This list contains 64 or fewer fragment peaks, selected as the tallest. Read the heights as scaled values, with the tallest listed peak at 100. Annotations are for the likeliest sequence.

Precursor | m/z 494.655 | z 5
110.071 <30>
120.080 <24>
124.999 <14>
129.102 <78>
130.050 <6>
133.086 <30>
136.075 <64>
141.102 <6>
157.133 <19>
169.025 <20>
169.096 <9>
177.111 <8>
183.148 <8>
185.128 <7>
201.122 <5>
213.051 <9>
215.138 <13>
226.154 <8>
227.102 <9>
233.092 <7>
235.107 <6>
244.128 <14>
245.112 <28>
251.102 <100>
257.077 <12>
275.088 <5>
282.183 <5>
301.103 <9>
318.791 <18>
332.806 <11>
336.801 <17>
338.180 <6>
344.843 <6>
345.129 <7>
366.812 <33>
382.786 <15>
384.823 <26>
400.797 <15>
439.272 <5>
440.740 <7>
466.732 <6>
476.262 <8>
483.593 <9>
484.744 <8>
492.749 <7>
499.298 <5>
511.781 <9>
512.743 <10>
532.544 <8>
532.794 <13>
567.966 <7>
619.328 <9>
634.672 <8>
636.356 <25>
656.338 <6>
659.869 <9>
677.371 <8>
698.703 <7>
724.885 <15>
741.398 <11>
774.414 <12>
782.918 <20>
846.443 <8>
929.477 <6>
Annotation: 244.128 = y2 +PQ | 499.298 = y4 +RV | 636.356 = y5 +H | 659.869 = y11^2 | 741.398 = y12^2 +Y | 698.703 = y17^3 | 130.050 = y1-NH3 | 227.102 = y2-NH3 | 619.328 = y5-NH3 | 251.102 = a2 | 338.180 = int. SLH | 110.071 = H immonium | 136.075 = Y immonium
Peptide call: DYPKSLHM(ox)YANRLLDHRVPQ
Conf.: 0.90
Matched intensity: 31%
From protein: Apolipoprotein B-100 (APOB, P04114)
Location: 1199-1218
Species: Homo sapiens
Precursor neutral mass: 2468.239 Da
Residues whose order the peaks leave open: D1-P3, K4-M8, A10-D15, R17-V18, P19-Q20

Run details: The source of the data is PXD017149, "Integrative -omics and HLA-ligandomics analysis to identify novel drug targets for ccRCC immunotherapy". The biological source of the sample is Homo sapiens. Recorded for this sample: material: tumor tissue; clinical group: clear cell renal cell carcinoma; extract: HLA class II peptides (Tü39 and L243 immunoprecipitation). The workflow contained no protease digestion step. Acquisition: HCD on LTQ Orbitrap.